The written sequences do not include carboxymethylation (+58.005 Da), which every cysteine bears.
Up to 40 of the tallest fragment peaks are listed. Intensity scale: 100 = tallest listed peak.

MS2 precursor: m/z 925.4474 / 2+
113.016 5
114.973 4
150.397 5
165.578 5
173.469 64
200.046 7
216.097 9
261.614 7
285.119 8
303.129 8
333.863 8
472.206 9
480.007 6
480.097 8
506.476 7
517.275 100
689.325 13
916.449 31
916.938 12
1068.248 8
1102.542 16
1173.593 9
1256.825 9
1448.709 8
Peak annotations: y_5 = 517.275; y_7 = 689.325; y_9 = 916.449; y_11 = 1102.542; y_12 = 1173.593; y_15 = 1448.709; b_2 = 216.097; b_3 = 303.129; b_3-H2O = 285.119; b_5-NH3 = 472.206; prec-NH3++ = 916.938
Suggested sequence: QSSVSSTASVNLGDPGSTR [fairly high, 90%]
Explained intensity: 61% | Backbone bonds with an ion: 8 of 18 | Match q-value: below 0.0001 | Protein: Erbin (ERBIN, Q96RT1) | Protein positions: 1077-1095 | Taxon: Homo sapiens | Observed mass: 1848.880 Da

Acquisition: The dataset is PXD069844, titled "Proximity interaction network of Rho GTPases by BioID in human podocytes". Material from Homo sapiens was analysed. Experimental condition: material: immortalized podocytes, streptavidin pulldown. Proteins were subjected to digestion with trypsin. Analysis was carried out on Orbitrap Fusion.